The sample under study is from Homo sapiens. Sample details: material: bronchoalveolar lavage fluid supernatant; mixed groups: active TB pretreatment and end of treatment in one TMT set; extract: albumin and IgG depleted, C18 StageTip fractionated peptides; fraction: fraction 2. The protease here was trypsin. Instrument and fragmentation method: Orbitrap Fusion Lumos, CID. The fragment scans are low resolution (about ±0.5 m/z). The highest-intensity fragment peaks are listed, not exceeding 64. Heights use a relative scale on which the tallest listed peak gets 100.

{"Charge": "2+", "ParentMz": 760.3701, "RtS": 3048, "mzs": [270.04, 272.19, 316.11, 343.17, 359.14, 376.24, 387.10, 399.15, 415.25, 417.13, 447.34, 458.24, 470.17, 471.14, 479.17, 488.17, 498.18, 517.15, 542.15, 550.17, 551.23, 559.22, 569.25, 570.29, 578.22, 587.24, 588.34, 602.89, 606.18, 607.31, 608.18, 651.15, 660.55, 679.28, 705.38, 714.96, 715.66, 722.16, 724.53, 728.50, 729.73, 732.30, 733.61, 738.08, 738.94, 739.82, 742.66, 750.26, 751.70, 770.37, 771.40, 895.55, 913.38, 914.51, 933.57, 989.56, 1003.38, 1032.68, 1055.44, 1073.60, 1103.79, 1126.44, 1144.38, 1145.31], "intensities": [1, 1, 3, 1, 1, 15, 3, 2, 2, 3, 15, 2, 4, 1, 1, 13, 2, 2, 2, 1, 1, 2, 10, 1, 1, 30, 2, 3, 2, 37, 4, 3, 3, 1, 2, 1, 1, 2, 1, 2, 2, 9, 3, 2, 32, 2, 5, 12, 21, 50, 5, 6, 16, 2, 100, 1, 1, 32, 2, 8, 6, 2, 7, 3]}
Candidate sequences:
* AEDTAVYYC[+57.0215]AK[+229.1629]	near certain, 99%
Elemental formula: C64[13C]4H103N14[15N]O22S | Calculated monoisotopic mass: 1518.7227 Da | Error: +1.9 ppm | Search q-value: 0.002 | Precursor neutral mass: 1518.726 Da
Annotated peaks:
376.24	y1
447.34	y2
607.31	y3
770.37	y4
933.57	y5
1032.68	y6
602.89	y8 2+
660.55	y9 2+
316.11	b3
417.13	b4
488.17	b5
587.24	b6
750.26	b7
913.38	b8
1144.38	b10
470.17	b5-H2O
569.25	b6-H2O
732.30	b7-H2O
1126.44	b10-H2O
559.22	a6
471.14	b5-H2O M+1
570.29	b6-H2O M+1
588.34	b6 M+1
608.18	y3 M+1
771.40	y4 M+1
914.51	b8 M+1
1145.31	b10 M+1